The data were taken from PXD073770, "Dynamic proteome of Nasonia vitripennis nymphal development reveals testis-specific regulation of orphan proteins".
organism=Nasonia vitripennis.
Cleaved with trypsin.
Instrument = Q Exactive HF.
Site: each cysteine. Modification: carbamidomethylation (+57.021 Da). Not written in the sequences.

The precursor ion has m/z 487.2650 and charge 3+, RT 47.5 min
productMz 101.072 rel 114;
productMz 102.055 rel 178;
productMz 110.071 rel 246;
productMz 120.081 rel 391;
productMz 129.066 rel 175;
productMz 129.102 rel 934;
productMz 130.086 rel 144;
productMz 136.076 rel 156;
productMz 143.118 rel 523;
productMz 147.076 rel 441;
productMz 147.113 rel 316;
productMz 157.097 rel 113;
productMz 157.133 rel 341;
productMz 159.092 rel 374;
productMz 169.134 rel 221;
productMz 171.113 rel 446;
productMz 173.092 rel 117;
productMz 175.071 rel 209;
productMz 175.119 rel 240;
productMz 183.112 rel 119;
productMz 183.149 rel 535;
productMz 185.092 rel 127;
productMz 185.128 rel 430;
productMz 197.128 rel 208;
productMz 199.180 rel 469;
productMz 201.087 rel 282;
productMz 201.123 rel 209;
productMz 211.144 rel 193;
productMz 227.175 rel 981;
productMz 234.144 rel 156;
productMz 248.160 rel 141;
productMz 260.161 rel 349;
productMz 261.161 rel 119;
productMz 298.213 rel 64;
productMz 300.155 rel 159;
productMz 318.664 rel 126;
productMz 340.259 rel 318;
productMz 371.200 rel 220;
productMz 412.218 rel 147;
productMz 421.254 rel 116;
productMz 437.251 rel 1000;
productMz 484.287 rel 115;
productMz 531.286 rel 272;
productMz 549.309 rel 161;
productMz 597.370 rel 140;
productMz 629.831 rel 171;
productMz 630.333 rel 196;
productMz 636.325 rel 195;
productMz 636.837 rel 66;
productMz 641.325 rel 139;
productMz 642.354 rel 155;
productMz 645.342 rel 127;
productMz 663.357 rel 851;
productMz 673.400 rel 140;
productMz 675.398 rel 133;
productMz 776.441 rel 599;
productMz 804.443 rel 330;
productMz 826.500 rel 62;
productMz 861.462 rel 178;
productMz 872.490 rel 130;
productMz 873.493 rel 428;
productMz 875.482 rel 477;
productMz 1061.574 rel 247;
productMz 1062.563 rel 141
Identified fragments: y1 +K 147.11 | y2 +T 248.16 | y6 675.40 | y7 +E 804.44 | y8 +A 875.48 | y9++ +W 531.29 | y11++ +EV 645.34 | b2 +VA 171.11 | b3 +E 300.16 | y1-H2O 129.10 | y1-NH3 130.09 | a2 143.12 | immonium E 102.06 | immonium W 159.09
Candidate peptides:
1. VAEVWAEAVKETK: 0.99
Modifications: none | Elemental formula: C66H106N16O21 | Error: +0.9 ppm | Explained intensity: 26% | Cleavages seen: 8 of 12 | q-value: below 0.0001 | Neutral mass: 1458.773 Da | Order taken from the database: V1-A2, A8-E11
Likely also present: VPINQVFR [z=2] - y1 175.12 | b2 197.13 | y3 421.25 | y5 663.36 | y6 776.44 | y7 873.49